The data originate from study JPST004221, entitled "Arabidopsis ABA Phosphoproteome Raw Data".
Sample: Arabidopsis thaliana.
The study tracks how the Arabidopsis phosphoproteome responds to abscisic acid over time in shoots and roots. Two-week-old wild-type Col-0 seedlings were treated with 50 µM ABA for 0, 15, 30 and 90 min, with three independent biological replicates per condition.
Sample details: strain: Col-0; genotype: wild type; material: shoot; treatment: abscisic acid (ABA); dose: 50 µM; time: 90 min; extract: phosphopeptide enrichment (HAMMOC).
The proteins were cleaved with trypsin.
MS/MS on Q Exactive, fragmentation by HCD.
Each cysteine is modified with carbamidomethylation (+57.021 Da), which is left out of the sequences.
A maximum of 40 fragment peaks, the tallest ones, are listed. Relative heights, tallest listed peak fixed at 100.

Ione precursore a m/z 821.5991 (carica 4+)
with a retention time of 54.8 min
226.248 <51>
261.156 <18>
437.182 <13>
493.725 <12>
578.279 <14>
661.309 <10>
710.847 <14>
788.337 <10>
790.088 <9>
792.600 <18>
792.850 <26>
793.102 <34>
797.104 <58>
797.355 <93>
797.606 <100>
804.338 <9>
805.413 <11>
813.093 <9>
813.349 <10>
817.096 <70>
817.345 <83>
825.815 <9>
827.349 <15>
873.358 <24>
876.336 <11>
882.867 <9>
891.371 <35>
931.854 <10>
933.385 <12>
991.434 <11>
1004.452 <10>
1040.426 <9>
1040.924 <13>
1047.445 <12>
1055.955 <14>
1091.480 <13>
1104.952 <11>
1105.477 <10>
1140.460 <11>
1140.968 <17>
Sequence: EGSKDDTASIAESLQTHCDS(+79.97)EHNISTENK
Match confidence: 0.80
Could also be: EGSKDDTASIAESLQT(+79.97)HCDSEHNISTENK - 0.10
Same sequence; the site is what is uncertain.
Measured neutral mass: 3282.367 Da
Peak assignments for the leading candidate:
261.16: y2
437.18: b9-H2O 2+
493.73: b10-H2O 2+
578.28: y5
797.10: p-H3PO4 4+
797.36: p-H3PO4 4+ isotope
797.61: p-H3PO4 4+ 2nd isotope
804.34: b8
805.41: y7
817.10: p-H2O 4+
817.35: p-NH3 4+
825.82: y13 2+
827.35: y21 3+
873.36: b9-H2O
876.34: y14 2+
891.37: b9
931.85: y15-NH3 2+
991.43: y17-H3PO4 2+
1004.45: b10
1040.43: y17 2+
1040.92: y17 2+ isotope
1055.96: y18-H3PO4 2+
1091.48: y19-H3PO4 2+
1104.95: y18 2+
1140.46: y19 2+
1140.97: y19 2+ isotope